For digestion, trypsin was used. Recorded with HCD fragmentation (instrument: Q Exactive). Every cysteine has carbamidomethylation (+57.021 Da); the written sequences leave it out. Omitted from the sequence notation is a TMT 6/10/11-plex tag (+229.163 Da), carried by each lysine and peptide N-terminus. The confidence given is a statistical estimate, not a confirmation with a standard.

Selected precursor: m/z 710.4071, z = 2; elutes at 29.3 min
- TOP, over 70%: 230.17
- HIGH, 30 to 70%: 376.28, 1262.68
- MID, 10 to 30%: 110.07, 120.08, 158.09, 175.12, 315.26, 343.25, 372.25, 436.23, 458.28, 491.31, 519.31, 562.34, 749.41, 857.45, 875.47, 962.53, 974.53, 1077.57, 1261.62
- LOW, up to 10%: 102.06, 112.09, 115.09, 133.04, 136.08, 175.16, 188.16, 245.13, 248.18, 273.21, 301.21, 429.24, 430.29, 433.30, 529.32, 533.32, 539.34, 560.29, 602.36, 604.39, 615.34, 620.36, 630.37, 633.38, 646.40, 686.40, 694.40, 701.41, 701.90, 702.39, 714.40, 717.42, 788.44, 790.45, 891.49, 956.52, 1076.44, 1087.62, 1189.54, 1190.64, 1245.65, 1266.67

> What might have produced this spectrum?
IDATSASVLASR - 0.99

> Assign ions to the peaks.
230.17: cleaved tag
175.12: y1
962.53: y10
458.28: b2
315.26: a1
1077.57: y11
343.25: b1
875.47: b7
158.09: y1-17
974.53: b8
857.45: b7-18
245.13: y2-17
701.90: precursor-18^2+i
701.41: precursor-18^2
956.52: b8-18
790.45: y8
112.09: immonium R-17
529.32: b3
788.44: b6
891.49: y9
615.34: y6-17
630.37: b4
1087.62: b9
430.29: a2

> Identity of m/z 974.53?
Peak m/z 974.53 -> b8: the first 8 residues (IDATSASV), charge 1+.